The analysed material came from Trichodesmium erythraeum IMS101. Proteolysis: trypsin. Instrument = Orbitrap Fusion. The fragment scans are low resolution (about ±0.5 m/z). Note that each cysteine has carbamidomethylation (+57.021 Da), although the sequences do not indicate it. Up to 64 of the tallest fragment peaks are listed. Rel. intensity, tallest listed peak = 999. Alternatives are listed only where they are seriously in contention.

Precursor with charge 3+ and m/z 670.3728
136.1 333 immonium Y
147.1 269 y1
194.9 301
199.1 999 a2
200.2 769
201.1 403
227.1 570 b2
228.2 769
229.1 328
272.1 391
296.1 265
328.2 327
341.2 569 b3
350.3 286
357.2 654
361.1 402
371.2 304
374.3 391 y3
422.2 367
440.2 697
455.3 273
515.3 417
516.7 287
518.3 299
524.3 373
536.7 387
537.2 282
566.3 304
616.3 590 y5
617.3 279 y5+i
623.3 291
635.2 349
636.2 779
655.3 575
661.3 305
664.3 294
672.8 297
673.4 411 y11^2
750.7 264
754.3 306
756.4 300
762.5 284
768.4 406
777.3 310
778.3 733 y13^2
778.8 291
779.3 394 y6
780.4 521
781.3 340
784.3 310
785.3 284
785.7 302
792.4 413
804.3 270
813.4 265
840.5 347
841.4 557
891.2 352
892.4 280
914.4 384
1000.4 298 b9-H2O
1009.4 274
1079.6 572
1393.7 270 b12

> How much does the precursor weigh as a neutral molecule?
2008.097 Da, from (m/z − 1.00728) × 3.

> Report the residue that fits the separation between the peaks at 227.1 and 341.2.
It works out to 114.1, which fits asparagine (N) (residue mass 114.0).

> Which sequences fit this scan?
LLNIPNHESVIYEINLK, high, 99%

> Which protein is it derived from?
Glycogen debranching enzyme GlgX (Tery_3430, Q10Z01), residues 151 to 167.

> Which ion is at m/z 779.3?
That's y6 at m/z 779.3, in other words the last 6 residues (YEINLK), charge 1+.

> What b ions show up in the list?
b2, b3 and b12.